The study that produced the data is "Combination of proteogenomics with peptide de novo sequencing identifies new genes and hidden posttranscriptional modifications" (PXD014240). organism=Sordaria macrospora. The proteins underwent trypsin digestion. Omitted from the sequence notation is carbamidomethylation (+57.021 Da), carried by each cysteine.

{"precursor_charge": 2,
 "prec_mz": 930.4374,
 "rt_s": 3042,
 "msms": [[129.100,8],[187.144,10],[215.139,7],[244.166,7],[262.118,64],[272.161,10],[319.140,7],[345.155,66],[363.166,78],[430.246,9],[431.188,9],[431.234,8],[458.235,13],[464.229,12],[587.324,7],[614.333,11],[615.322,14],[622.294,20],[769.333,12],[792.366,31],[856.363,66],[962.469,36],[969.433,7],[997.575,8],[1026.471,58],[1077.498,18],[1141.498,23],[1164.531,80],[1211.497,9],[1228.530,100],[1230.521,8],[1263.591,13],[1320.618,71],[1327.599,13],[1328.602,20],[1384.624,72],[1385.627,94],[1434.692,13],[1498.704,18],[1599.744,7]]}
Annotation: 187.144 is internal-TI-CO | 215.139 is internal-TI | 262.118 is b2 | 272.161 is internal-TIG | 345.155 is b3-H2O | 363.166 is b3 | 458.235 is b4-H2O | 464.229 is y4 | 614.333 is b6-H2O | 622.294 is y6 | 769.333 is y7 | 792.366 is y8-CH4SO | 856.363 is y8 | 962.469 is y10-CH4SO | 1026.471 is y10 | 1077.498 is y11-CH4SO | 1141.498 is y11 | 1164.531 is y12-CH4SO | 1211.497 is y12-NH3 | 1228.530 is y12 | 1263.591 is y13-CH4SO | 1320.618 is y14-CH4SO | 1327.599 is y13 | 1328.602 is y13 isotope | 1384.624 is y14 | 1385.627 is y14 isotope
Sequence: FNTIGVSDGISM(+15.99)GTTGMR
Probability correct: 0.99
Alternative assignments: none close
Modifications: oxidation on M12 | Molecular formula: C76H126N22O28S2 | Theoretical neutral mass: 1858.8553 Da | Error: +2.6 ppm